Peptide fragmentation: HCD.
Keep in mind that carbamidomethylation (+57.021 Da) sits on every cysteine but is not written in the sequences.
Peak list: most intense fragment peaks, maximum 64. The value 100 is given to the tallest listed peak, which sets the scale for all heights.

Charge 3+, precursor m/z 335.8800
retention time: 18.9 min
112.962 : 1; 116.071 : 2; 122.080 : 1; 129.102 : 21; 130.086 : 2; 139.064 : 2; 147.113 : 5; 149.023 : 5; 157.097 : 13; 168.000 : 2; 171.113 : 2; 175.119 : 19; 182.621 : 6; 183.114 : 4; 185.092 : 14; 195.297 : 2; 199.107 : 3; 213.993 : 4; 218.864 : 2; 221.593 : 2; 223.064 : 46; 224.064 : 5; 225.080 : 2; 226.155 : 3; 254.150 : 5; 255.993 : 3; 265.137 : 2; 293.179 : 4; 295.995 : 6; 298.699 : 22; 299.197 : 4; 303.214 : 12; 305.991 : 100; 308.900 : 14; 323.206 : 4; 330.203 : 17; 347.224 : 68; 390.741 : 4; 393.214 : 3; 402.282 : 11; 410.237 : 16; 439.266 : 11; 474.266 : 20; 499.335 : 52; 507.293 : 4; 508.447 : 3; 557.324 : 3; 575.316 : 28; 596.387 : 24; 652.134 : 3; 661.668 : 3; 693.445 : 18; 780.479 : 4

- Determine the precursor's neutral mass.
  A neutral mass of 1004.618 Da follows from (m/z − 1.00728) × 3.

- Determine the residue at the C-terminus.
  Arginine (R)

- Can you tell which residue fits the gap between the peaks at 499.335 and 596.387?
  Peak-to-peak difference 97.052; matches proline (P), residue mass 97.053.

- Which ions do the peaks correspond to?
  b_3++ 157.097
y_1+ 175.119
internal PS 185.092
b_2+ 226.155
b_5++ 254.150
y_8+++ 293.179
y_5++ 298.699
y_2+ 303.214
precursor-NH3+++ 330.203
y_6++ 347.224
y_7++ 390.741
b_4-NH3+ 393.214
y_3+ 402.282
b_4+ 410.237
y_8++ 439.266
y_4+ 499.335
b_5+ 507.293
internal PSPPPV 575.316
y_5+ 596.387
y_6+ 693.445
y_7+ 780.479

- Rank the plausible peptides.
  KPSPPPVKR
Confidence: 0.99
Alternatives: n/a